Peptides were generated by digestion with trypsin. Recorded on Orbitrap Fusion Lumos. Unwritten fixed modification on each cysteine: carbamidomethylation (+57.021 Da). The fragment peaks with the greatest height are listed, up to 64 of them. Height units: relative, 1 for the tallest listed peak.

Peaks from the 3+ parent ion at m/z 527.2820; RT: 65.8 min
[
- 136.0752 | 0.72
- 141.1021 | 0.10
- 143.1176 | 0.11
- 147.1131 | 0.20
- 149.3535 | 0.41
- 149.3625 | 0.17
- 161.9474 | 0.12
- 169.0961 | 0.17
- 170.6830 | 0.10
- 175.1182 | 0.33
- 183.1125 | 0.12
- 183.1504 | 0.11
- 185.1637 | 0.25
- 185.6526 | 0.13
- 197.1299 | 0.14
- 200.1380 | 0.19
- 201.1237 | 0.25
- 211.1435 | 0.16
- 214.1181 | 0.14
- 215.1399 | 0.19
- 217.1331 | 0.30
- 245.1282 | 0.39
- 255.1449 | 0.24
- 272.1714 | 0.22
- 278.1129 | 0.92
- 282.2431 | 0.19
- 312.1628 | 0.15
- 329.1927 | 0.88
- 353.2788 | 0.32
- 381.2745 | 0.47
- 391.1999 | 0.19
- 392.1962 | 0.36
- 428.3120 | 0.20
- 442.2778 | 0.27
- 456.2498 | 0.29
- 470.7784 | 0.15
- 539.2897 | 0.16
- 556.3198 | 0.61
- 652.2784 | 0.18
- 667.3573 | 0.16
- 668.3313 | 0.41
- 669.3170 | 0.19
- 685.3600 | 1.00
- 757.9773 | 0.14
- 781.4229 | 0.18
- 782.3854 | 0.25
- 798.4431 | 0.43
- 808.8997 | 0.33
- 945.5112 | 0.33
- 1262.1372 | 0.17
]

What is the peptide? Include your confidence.
YNLPFFLENLGPR (confident, 98%)

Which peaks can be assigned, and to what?
685.3600 y6+; 278.1129 b2+; 329.1927 y3+; 136.0752 Y immonium; 556.3198 y5+; 798.4431 y7+; 668.3313 y6-NH3+; 245.1282 PF internal; 392.1962 PFF internal; 945.5112 y8+; 175.1182 y1+; 217.1331 PF-CO internal; 442.2778 y4+; 782.3854 b6+; 255.1449 y2-NH3+; 272.1714 y2+; 391.1999 b3+; 781.4229 y7-NH3+; 211.1435 LP internal; 667.3573 y6-H2O+; 539.2897 y5-NH3+; 312.1628 y3-NH3+; 183.1504 LP-CO internal

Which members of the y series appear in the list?
y1, y2, y3, y4, y5, y6, y7 and y8.

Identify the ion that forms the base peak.
m/z 685.3600 is labelled y6+, which refers to the last 6 residues (ENLGPR), charge 1+.

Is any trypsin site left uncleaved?
None.

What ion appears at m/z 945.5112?
What appears at m/z 945.5112 is y8+, namely the last 8 residues (FLENLGPR), charge 1+.